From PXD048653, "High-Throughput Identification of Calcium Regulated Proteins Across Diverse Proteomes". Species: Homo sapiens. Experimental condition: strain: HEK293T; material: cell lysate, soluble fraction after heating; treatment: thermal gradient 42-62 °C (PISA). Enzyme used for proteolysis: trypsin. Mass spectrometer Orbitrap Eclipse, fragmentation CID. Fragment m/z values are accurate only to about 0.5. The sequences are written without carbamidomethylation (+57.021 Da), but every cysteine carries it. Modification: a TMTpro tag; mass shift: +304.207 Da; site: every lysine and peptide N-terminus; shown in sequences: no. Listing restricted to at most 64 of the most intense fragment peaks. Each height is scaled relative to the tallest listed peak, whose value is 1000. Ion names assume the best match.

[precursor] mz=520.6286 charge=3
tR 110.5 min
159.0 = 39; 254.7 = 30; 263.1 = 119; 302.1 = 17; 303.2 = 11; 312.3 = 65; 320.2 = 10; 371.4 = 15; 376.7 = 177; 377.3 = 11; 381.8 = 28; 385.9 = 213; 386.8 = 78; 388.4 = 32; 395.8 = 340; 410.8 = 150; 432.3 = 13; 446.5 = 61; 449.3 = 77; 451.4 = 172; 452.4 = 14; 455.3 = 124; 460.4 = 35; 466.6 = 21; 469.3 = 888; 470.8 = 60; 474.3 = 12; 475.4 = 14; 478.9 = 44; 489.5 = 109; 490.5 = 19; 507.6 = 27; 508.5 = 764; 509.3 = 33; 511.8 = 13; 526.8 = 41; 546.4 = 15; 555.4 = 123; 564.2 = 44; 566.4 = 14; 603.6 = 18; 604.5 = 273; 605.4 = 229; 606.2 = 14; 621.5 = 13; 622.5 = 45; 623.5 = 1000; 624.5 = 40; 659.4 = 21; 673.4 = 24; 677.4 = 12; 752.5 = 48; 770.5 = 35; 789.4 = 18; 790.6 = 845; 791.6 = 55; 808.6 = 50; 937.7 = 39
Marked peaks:
mz,ion
451.4,y1
508.5,y2
623.5,y3
312.3,y3++
770.5,y4
385.9,y4++
478.9,y5++
489.5,b2
604.5,b3
790.6,b4
395.8,b4++
937.7,b5
469.3,b5++
526.8,b6++
555.4,b7++
752.5,y4-H2O
460.4,b5-H2O++
452.4,y1 isotope
509.3,y2 isotope
624.5,y3 isotope
791.6,b4 isotope
Peptide: AIDWFDGK
Conf.: 0.99
Other contenders: nothing close
Error: -0.1 ppm; Observed mass: 1558.864 Da